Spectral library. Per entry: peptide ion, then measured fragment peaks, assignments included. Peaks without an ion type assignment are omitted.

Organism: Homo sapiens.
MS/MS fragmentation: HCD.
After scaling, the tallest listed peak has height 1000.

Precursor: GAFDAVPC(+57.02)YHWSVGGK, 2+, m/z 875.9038
<peaks>
(129.102 61) (y1-H2O)
(136.076 50) (imm(Y))
(147.113 46) (y1)
(204.134 35) (y2)
(261.156 104) (y3)
(263.102 115) (internal-FD)
(276.134 47) (b3)
(334.140 132) (internal-AFD)
(373.150 43) (b4-H2O)
(391.160 125) (b4)
(421.152 32) (internal-PC(+57.02)Y)
(434.204 90) (a5)
(444.185 33) (b5-H2O)
(447.255 67) (y5)
(462.198 286) (b5)
(533.272 59) (a6)
(558.212 74) (internal-PC(+57.02)YH)
(561.267 68) (b6)
(595.775 199) (y10^2)
(633.337 115) (y6)
(645.310 36) (y11^2)
(744.291 136) (internal-PC(+57.02)YHW)
(770.394 82) (y7)
(831.321 79) (internal-PC(+57.02)YHWS)
(933.451 62) (y8)
(1093.497 39) (y9)
(1172.534 50) (y10-H2O)
(1173.531 52) (y10-H2O M+1)
(1190.541 1000) (y10)
(1289.611 83) (y11)
(1360.645 35) (y12)
</peaks>
P(correct): 0.99

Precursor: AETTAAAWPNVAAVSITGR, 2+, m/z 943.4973
<peaks>
(175.120 81) (y1)
(201.087 65) (b2)
(212.103 92) (internal-PN)
(214.118 28) (internal-NV)
(226.119 99) (internal-TAA-H2O)
(242.151 43) (internal-VAA)
(244.129 131) (internal-TAA)
(315.166 28) (internal-TAAA)
(385.170 53) (b4-H2O)
(456.211 29) (b5-H2O)
(474.227 47) (b5)
(527.247 69) (b6-H2O)
(533.306 47) (y5)
(545.262 52) (b6)
(598.282 62) (b7-H2O)
(616.291 60) (b7)
(774.438 58) (y8)
(802.373 46) (b8)
(934.475 22) (p-H2O^2)
(1084.611 1000) (y11)
(1270.691 332) (y12)
(1341.731 213) (y13)
(1412.761 143) (y14)
(1483.793 57) (y15)
</peaks>
P(correct): 0.99

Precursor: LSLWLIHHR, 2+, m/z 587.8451
<peaks>
(110.071 450) (imm(H))
(157.108 50) (y1-H2O)
(158.092 53) (y1-NH3)
(159.091 1000) (imm(W))
(173.128 486) (a2)
(175.119 487) (y1)
(183.112 80) (b2-H2O)
(201.123 284) (b2)
(272.175 130) (internal-LW-CO)
(300.172 218) (internal-LW)
(312.179 421) (y2)
(387.201 80) (internal-SLW)
(431.244 120) (y6^2)
(449.236 294) (y3)
(531.304 145) (y8^2)
(562.322 624) (y4)
(675.405 509) (y5)
(861.488 314) (y6)
(1061.602 83) (y8)
</peaks>
P(correct): 0.99